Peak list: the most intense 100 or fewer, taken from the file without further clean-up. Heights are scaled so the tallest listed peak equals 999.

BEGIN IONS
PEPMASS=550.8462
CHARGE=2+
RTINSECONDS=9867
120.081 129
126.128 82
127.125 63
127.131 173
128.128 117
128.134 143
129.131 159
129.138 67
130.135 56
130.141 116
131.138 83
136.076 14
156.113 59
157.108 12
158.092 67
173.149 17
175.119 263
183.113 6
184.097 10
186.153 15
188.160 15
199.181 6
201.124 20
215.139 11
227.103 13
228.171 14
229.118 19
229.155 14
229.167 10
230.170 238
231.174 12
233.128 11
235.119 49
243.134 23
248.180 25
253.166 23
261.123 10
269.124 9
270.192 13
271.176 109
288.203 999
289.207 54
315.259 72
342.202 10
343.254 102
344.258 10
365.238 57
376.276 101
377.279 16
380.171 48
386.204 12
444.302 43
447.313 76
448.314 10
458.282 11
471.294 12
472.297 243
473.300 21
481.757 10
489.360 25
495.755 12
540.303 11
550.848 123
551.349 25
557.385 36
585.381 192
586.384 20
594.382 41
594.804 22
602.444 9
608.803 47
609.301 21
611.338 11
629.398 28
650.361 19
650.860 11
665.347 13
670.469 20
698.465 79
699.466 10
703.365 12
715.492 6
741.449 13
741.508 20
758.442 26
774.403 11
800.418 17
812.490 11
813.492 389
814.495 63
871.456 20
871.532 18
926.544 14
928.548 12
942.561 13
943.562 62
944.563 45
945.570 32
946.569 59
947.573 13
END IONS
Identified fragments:
* 288.203 = y2
* 813.492 = b5
* 175.119 = y1
* 472.297 = b2
* 230.170 = tag ion
* 585.381 = b3
* 127.131 = tag reporter
* 129.131 = tag reporter
* 128.134 = tag reporter
* 550.848 = precursor^2
* 128.128 = tag reporter
* 130.141 = tag reporter
* 271.176 = y2-NH3
* 343.254 = b1
* 131.138 = tag reporter
* 126.128 = tag reporter
* 698.465 = b4
* 315.259 = a1
* 129.138 = tag reporter
* 158.092 = y1-NH3
* 127.125 = tag reporter
* 814.495 = b5 13C
* 130.135 = tag reporter
* 289.207 = y2 13C
* 444.302 = a2
* 557.385 = a3
* 629.398 = y5
* 758.442 = y6
* 551.349 = precursor^2 13C
* 243.134 = internal EL
* 473.300 = b2 13C
* 670.469 = a4
* 201.124 = internal LD-CO
* 586.384 = b3 13C
* 229.118 = internal LD
* 270.192 = y2-H2O
* 231.174 = tag ion 13C
* 386.204 = y3-NH3
* 157.108 = y1-H2O
* 215.139 = internal EL-CO
* 342.202 = internal LLD
* 344.258 = b1 13C
* 699.466 = b4 13C
First choice: (tmt)-LELLDLR [50%] or (tmt)-LEILDLR [50%]
The sequence fits with Ile and with Leu.
Observed mass: 1099.678 Da

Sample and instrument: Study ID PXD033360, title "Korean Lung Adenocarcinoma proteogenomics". Sample from Homo sapiens. Recorded for this sample: material: lung tissue; clinical group: never-smoker lung adenocarcinoma without EGFR or ALK alteration; extract: tryptic peptides, high-pH reversed-phase fraction, global proteome; fraction: 9. The protein sample was treated with trypsin for digestion. Instrument and fragmentation method: Q Exactive, HCD.